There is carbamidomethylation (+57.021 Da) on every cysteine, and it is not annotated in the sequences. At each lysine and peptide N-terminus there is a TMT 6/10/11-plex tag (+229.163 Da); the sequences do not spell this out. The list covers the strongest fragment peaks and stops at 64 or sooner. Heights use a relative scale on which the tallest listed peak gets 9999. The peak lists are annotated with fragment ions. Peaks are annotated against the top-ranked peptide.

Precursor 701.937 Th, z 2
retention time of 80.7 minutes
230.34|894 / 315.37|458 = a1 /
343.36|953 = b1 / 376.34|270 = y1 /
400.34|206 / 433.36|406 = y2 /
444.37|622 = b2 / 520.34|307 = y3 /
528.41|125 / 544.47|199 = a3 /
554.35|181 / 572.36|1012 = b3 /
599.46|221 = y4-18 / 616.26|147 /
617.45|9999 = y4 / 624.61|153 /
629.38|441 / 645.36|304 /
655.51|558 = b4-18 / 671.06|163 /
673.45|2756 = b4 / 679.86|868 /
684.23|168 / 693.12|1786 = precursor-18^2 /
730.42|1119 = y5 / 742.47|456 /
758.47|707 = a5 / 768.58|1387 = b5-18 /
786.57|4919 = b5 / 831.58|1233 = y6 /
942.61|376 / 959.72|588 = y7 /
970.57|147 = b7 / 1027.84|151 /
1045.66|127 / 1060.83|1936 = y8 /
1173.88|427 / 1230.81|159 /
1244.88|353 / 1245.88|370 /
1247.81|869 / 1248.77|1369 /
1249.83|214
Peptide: LTQTIPSGK
Match confidence: 0.99
Elemental formula: C57[13C]8H113N13[15N]2O18
Calculated monoisotopic mass: 1401.8597 Da
Intensity explained: 79%
Precursor neutral mass: 1401.859 Da

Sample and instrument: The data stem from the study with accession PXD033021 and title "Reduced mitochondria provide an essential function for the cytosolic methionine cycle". Organism: Paratrimastix pyriformis. enzyme=trypsin. Tandem mass spectra were obtained on Orbitrap Fusion by means of CID fragmentation. Fragment masses are of low resolution, good to about 0.5 m/z.